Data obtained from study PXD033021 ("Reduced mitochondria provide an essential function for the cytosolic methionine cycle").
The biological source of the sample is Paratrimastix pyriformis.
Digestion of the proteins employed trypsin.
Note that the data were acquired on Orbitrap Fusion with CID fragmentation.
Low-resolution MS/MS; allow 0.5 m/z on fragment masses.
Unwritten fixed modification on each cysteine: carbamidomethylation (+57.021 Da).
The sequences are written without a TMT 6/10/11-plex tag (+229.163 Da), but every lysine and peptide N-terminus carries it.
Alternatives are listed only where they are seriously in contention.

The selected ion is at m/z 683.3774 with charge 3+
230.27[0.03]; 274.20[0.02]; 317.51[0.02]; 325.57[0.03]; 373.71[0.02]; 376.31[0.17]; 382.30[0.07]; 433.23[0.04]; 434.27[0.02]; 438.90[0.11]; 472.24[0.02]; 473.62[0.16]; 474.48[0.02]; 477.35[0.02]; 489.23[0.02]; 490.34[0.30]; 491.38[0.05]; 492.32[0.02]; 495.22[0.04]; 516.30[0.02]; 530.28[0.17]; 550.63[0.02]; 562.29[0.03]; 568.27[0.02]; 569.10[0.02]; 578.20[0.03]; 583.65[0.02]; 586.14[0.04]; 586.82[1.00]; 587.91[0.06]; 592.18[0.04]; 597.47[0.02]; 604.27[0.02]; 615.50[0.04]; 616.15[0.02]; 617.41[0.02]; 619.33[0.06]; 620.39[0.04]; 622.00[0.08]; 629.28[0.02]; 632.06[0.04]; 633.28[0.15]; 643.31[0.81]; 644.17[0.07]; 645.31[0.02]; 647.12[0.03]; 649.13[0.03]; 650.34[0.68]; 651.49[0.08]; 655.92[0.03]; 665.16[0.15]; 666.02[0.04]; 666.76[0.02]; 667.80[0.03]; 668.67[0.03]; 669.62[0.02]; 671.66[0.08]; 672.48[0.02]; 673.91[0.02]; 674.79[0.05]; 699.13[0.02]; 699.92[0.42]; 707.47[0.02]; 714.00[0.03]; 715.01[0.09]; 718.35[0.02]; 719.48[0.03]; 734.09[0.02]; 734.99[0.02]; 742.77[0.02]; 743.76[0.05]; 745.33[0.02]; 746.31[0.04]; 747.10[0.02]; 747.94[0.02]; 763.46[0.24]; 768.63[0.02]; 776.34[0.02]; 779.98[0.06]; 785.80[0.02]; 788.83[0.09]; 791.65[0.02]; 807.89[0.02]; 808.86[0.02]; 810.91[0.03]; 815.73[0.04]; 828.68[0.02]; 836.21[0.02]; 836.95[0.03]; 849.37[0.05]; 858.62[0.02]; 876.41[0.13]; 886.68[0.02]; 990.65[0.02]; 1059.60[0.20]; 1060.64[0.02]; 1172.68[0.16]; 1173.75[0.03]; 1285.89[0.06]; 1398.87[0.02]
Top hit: M[+15.9949]ELDDPLILLCNK
Certainty: near certain, 99%
Mods: oxidation on M1; Formula: C84[13C]8H156N18[15N]2O27S2; Mass error: +0.2 ppm; Matched intensity: 68%; Bonds covered: 9 of 12; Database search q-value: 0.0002; From protein: Chaperonin 60 (PAPYR_10635, B0F464); Protein positions: 228-240; Order taken from the database: M1-L3
Peak annotations:
376.31	y1+
382.30	y4++
438.90	y5++
473.62	b6++
490.34	y2+
491.38	y2+ isotope
530.28	b7++
586.82	b8++
619.33	b3+
633.28	y3-NH3+
643.31	b9++
650.34	y3+
651.49	y3+ isotope
699.92	b10++
763.46	y4+
779.98	b11++
849.37	b5+
876.41	y5+
1059.60	b7+
1060.64	b7+ isotope
1172.68	b8+
1173.75	b8+ isotope